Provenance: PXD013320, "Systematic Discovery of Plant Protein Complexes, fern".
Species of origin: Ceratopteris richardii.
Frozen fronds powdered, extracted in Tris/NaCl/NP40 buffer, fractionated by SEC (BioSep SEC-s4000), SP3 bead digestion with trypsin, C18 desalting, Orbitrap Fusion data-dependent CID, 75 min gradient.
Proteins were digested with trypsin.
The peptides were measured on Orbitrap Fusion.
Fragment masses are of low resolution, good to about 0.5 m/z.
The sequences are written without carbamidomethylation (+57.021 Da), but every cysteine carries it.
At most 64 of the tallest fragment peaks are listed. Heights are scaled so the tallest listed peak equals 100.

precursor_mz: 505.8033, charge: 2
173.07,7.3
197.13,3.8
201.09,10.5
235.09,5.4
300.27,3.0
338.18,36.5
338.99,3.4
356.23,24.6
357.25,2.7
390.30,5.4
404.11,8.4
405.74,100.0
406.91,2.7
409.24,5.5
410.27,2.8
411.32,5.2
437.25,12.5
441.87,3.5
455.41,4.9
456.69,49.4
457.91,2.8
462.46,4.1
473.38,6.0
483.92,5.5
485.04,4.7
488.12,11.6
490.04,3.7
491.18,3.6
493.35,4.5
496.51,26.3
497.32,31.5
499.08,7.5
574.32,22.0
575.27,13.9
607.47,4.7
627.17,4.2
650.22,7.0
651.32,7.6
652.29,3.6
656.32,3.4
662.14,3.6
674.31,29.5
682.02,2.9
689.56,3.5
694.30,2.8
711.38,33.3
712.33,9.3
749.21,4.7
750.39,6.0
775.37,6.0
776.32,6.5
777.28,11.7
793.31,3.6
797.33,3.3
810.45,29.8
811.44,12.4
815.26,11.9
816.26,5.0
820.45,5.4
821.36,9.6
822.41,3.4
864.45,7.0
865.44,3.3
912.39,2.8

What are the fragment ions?
* 404.11 = y4
* 574.32 = y6
* 711.38 = y7
* 356.23 = y7^2+
* 810.45 = y8
* 405.74 = y8^2+
* 201.09 = b2
* 437.25 = b4
* 607.47 = b6
* 864.45 = b9
* 775.37 = b8-18
* 173.07 = a2
* 409.24 = a4
* 712.33 = y7 isotope
* 811.44 = y8 isotope
* 865.44 = b9 isotope

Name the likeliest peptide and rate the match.
TVVHAVSVAK, 99%

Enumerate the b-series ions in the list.
b2, b4, b6 and b9.